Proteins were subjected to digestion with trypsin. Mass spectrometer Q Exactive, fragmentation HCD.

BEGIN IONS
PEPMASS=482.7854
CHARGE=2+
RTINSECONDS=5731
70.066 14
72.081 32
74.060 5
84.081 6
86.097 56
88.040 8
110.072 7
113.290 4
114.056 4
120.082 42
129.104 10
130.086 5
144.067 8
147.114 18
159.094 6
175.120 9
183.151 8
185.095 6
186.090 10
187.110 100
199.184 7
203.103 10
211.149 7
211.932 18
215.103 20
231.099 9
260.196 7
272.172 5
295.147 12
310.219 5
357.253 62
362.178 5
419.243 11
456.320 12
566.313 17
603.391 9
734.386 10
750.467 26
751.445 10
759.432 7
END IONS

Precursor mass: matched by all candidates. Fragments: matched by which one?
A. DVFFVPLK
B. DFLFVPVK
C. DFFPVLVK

A: DVFFVPLK.

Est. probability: 99%
Fragment ions:
147.114	y1
260.196	y2
357.253	y3
456.320	y4
603.391	y5
750.467	y6
215.103	b2
362.178	b3
129.104	y1-H2O
130.086	y1-NH3
88.040	a1
187.110	a2
295.147	internal-FF
70.066	Imm-P
72.081	Imm-V
84.081	Imm-K-NH3
86.097	Imm-L/I
120.082	Imm-F